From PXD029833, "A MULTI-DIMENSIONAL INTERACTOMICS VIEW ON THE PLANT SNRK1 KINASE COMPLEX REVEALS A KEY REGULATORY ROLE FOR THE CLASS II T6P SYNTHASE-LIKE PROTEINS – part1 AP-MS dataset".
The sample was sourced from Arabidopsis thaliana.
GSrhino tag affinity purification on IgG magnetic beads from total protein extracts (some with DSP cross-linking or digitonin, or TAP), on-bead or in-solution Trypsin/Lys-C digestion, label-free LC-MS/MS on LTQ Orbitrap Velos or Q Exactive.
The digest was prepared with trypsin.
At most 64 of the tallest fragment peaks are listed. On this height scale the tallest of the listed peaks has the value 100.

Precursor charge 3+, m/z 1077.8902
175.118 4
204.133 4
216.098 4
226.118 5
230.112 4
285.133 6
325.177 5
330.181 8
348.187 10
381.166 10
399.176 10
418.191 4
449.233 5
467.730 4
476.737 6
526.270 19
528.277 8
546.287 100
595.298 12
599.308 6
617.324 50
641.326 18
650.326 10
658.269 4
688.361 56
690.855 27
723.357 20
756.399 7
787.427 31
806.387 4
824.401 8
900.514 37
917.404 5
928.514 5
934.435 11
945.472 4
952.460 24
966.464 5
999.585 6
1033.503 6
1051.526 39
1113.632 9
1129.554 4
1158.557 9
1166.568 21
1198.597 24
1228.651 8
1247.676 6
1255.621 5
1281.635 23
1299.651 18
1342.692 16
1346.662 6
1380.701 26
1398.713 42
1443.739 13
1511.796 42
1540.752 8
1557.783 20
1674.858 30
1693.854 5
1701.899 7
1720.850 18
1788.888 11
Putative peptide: HFNPVQTQVFTVLYNTNDNVLVAAPTGSGK
Estimated probability: 99%
Calculated monoisotopic mass: 3230.6360 Da | Precursor mass error: +3.9 ppm | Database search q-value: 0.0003 | Observed mass: 3230.649 Da | Order taken from the database: H1-F2, P4-V5, G27-S28, G29-K30
Peaks accounted for:
175.118 4 unassigned
204.133 4 y2
216.098 4 int(NT)
226.118 5 unassigned
230.112 4 int(QT)
285.133 6 b2
325.177 5 unassigned
330.181 8 y4-18
348.187 10 y4
381.166 10 b3-18
399.176 10 b3
418.191 4 unassigned
449.233 5 y5
467.730 4 b8-18^2
476.737 6 b8^2
526.270 19 b9^2
528.277 8 y6-18
546.287 100 y6
595.298 12 b5
599.308 6 y7-18
617.324 50 y7
641.326 18 b11-18^2
650.326 10 b11^2
658.269 4 unassigned
688.361 56 y8
690.855 27 b12-18^2
723.357 20 b6
756.399 7 b13^2
787.427 31 y9
806.387 4 b7-18
824.401 8 b7
900.514 37 y10
917.404 5 unassigned
928.514 5 unassigned
934.435 11 unassigned
945.472 4 b16^2
952.460 24 b8
966.464 5 unassigned
999.585 6 y11
1033.503 6 unassigned
1051.526 39 b9
1113.632 9 y12
1129.554 4 unassigned
1158.557 9 unassigned
1166.568 21 b20^2
1198.597 24 b10
1228.651 8 y13
1247.676 6 unassigned
1255.621 5 unassigned
1281.635 23 b11-18
1299.651 18 b11
1342.692 16 y14
1346.662 6 unassigned
1380.701 26 b12-18
1398.713 42 b12
1443.739 13 y15
1511.796 42 b13
1540.752 8 y16-17
1557.783 20 y16
1674.858 30 b14
1693.854 5 unassigned
1701.899 7 unassigned
1720.850 18 y17
1788.888 11 b15